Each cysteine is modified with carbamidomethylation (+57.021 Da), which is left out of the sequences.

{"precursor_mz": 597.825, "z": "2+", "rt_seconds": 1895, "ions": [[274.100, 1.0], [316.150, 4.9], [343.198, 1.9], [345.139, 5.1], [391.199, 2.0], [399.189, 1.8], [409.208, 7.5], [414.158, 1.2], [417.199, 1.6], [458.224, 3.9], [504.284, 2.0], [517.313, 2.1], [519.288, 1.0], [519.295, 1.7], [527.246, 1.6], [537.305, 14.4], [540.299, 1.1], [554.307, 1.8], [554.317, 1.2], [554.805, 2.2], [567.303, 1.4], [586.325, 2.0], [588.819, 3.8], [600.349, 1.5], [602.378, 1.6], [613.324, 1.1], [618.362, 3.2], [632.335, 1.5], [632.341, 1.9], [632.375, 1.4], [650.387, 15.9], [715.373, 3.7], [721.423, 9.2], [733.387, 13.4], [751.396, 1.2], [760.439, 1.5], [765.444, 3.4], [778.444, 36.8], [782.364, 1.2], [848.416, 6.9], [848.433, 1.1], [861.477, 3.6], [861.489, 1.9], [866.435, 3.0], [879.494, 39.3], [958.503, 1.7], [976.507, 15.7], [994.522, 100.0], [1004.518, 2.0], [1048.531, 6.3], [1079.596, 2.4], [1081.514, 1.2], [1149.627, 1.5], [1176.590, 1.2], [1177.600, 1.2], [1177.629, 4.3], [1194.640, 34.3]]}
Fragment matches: 409.21 is y3, 537.31 is y4, 650.39 is y5, 721.42 is y6, 778.44 is y7, 879.49 is y8, 994.52 is y9, 554.31 is y10^2+, 316.15 is b3, 417.20 is b4, 1048.53 is b10, 391.20 is y3-H2O, 519.30 is y4-H2O, 632.38 is y5-H2O, 760.44 is y7-H2O, 861.48 is y8-H2O, 976.51 is y9-H2O, 399.19 is b4-H2O, 527.25 is b6-H2O, 588.82 is precursor-H2O^2+, 1194.64 is precursor, 343.20 is internal-TGAL, 345.14 is internal-DTGA, 504.28 is internal-LKFD, 554.81 is y10^2+ isotope
Call: SIDTGALKFDK (confidence 0.99)
Formula: C53H87N13O18; Monoisotopic mass: 1193.6292 Da; Intensity explained: 80%; Bonds covered: 9 of 10; Observed mass: 1193.635 Da; Termini: one end was not made by the enzyme; Stretches of unproven order: F9-D10

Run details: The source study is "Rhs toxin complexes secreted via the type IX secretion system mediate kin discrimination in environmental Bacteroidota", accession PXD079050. Derived from Chryseobacterium nematophagum. Sample conditions: material: culture supernatant (secreted proteins); genotype: wild type; time: overnight culture; extract: TCA precipitation. Proteins were cut into peptides with trypsin. These spectra were measured on timsTOF HT.